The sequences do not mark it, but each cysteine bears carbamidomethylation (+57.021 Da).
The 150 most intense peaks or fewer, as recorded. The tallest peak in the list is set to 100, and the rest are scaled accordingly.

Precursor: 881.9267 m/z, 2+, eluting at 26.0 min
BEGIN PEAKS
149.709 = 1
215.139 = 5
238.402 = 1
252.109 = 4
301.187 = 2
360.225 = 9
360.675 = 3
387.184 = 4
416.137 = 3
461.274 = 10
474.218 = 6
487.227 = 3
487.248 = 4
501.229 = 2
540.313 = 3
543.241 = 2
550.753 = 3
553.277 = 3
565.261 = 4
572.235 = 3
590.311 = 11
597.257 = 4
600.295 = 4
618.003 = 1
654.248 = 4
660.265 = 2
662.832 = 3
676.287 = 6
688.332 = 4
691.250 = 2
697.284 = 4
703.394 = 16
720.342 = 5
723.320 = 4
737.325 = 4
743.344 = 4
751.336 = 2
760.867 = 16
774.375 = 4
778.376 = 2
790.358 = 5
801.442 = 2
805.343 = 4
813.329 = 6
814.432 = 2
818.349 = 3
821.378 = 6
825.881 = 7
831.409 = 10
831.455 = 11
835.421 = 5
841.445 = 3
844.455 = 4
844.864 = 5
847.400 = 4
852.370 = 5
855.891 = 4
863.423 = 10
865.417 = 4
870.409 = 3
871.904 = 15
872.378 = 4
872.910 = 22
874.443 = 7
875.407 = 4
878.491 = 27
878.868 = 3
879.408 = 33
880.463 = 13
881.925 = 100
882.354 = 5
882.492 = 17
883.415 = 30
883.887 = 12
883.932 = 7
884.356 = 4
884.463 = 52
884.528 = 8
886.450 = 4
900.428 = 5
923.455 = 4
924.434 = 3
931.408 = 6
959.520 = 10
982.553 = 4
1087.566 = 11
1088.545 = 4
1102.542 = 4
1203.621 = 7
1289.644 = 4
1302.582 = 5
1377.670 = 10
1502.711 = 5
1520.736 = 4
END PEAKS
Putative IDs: {"LEGSSSDQQQLETNVK": "confident, 99%"}
Modified residues: none
Theoretical neutral mass: 1761.8381 Da
Share of listed intensity explained: 35%
Bond coverage: 10 of 15
Measured neutral mass: 1761.839 Da
Ion assignments: y3 360.225 | y4 461.274 | y5 590.311 | y6 703.394 | y7 831.455 | y8 959.520 | y9 1087.566 | y11 1289.644 | y14 1520.736 | y14^2+ 760.867 | b4 387.184 | b5 474.218 | b7 676.287 | b12 1302.582 | y7-NH3 814.432 | y14-H2O 1502.711 | b6-H2O 543.241 | a2 215.139 | p-H2O^2+ 872.910 | p^2+ 881.925

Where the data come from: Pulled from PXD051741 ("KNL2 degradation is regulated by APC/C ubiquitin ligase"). The sample was obtained from Arabidopsis thaliana. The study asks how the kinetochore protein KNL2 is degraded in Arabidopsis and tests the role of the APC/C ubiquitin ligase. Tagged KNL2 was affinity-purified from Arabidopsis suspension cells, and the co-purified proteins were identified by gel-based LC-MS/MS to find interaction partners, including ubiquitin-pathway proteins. Sample conditions: extract: IgG bead affinity purification, in-gel tryptic digest. The peptides come from proteins digested with trypsin. Analysis was carried out on maXis.